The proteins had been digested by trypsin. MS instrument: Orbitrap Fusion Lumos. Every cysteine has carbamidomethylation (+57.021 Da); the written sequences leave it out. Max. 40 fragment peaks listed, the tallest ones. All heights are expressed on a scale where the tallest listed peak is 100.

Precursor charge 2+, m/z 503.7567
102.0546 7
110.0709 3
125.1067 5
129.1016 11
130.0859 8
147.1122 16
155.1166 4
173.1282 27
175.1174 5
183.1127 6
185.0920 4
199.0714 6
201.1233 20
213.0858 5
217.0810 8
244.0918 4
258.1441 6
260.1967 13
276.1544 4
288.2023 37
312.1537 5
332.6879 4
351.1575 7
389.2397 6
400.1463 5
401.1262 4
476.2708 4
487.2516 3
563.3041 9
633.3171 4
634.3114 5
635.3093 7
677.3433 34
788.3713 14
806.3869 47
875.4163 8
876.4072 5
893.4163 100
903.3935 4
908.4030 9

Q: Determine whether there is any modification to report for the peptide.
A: No, there is none to report.

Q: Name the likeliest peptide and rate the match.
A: {"LSENSSEIK": 0.99}

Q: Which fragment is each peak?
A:
102.0546 immonium E
129.1016 y1-H2O
130.0859 y1-NH3
147.1122 y1
173.1282 a2
183.1127 b2-H2O
199.0714 int. SE-H2O
201.1233 b2
217.0810 int. SE
244.0918 int. EN
260.1967 y2
312.1537 b3-H2O
389.2397 y3
476.2708 y4
563.3041 y5
677.3433 y6
788.3713 y7-H2O
806.3869 y7
875.4163 y8-H2O
893.4163 y8

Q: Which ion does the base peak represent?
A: Ion: y8. m/z: 893.4163. Corresponds to the last 8 residues (SENSSEIK), charge 1+.

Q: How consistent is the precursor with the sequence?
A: The error is +1.0 ppm, given a calculated m/z of 503.7562.

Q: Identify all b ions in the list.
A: b2.

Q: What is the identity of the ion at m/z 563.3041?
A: m/z: 563.3041 | Ion: y5 | Description: the last 5 residues (SSEIK), charge 1+